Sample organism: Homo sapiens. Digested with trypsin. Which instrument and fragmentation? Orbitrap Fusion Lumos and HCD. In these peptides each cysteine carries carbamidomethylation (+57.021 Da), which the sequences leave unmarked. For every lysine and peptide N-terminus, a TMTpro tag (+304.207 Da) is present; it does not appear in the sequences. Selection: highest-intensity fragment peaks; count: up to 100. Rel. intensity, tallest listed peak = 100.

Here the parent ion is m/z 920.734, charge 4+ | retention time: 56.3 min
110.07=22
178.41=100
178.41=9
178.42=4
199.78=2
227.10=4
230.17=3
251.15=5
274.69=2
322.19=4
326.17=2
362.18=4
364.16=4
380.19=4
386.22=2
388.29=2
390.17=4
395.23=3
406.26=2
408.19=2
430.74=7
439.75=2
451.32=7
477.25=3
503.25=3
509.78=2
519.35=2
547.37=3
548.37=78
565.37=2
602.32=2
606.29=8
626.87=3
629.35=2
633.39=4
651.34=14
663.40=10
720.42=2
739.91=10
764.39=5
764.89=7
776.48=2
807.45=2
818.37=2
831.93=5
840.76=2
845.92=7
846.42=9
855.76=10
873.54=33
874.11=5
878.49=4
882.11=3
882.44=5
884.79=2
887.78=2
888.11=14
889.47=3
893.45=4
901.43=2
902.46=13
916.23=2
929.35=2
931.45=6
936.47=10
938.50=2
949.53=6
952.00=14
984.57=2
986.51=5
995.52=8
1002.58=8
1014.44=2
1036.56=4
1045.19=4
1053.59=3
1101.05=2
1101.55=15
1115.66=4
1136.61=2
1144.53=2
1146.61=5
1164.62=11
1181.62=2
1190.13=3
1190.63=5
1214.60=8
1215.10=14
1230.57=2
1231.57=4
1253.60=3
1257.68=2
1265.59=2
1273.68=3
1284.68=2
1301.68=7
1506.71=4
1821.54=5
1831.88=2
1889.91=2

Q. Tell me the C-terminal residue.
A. Residue: lysine (K).

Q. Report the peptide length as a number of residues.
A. 28 amino acid residues.

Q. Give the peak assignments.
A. y2+ = 548.37, y5+ = 873.54, immonium H = 110.07, b18++ = 1101.55, b10++ = 651.34, b20++ isotope = 1215.10, b15++ = 952.00, b14++ = 902.46, b9+ = 1164.62, y3+ = 663.40, b23+++ = 936.47, y10++ = 739.91, b21+++ = 855.76, b13++ isotope = 846.42, y6+ = 1002.58, int(PEHLE) = 606.29, b20++ = 1214.60, b16++ = 995.52, y1+ = 451.32, b13++ = 845.92, b10+ = 1301.68, b12++ isotope = 764.89, b7+ = 949.53, y18++ isotope = 1190.63, b12++ = 764.39, int(HL) = 251.15, b16-H2O++ = 986.51, b9-H2O+ = 1146.61, b3+ = 633.39, b22+++ = 893.45, y7+ = 1115.66, b8+ = 1036.56, b6+ = 878.49, int(PEY) = 390.17, int(EHL-H2O) = 362.18, int(PE) = 227.10, int(HPE) = 364.16, int(EHL) = 380.19, int(PEYL) = 503.25, a10+ = 1273.68, y18++ = 1190.13, y13++ = 889.47, int(PEHL) = 477.25, y8++ = 626.87, int(PEYLV) = 602.32, b5+ = 807.45, b2+ = 519.35, int(PID) = 326.17, y4+ = 776.48, b1+ = 406.26, parent-H2O++++ = 916.23, y6-H2O+ = 984.57, b4+ = 720.42, y18-NH3++ = 1181.62, y2++ = 274.69

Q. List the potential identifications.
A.
#1 TLNSSAASQHPEYLVSPDPEHLEPIDPK, confident, 99%

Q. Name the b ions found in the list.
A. b1, b2, b3, b4, b5, b6, b7, b8, b9, b10, b12, b13, b14, b15, b16, b18, b20, b21, b22 and b23.

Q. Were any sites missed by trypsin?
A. None were missed.